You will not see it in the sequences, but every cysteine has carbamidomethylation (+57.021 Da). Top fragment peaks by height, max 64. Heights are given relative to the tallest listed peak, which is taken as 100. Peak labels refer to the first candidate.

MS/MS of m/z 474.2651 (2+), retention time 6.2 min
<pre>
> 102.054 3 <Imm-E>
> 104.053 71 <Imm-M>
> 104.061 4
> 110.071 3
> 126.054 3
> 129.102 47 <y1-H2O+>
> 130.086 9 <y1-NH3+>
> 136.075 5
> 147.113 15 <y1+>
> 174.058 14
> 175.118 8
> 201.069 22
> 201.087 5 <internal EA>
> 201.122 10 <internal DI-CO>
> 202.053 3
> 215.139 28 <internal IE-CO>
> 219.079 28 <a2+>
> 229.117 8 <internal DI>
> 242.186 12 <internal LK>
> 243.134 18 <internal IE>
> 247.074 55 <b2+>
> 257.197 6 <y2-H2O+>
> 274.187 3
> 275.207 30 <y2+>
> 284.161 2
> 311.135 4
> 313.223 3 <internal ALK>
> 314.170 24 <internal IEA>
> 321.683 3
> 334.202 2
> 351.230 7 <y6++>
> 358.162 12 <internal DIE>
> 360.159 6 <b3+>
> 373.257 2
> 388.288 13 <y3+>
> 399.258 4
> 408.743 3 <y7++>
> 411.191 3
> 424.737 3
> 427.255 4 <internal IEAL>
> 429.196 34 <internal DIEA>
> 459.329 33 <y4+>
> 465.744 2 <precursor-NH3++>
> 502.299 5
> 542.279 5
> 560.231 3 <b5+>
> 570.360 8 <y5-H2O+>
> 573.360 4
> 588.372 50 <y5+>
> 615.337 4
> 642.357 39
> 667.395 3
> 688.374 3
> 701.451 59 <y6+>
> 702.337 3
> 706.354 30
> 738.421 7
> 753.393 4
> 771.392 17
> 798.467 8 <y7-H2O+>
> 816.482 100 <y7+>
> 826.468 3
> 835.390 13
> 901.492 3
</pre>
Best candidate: MDIEALKK
Conf.: 99%
PTMs: none
Elemental formula: C41H74N10O13S
Calculated mass: 946.5158 Da
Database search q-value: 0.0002
Residues whose order the peaks leave open: none

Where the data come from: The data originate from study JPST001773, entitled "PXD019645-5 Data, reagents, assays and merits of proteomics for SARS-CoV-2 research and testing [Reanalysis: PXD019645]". Deep-scale proteomes of cell line models used in SARS-CoV-2 research (Calu-3, Caco-2, ACE2-transfected A549, Vero E6) and proteome changes upon viral infection of Vero E6 cells, reanalysed here. Protein digestion was performed with trypsin. Instrument = Orbitrap Fusion Lumos.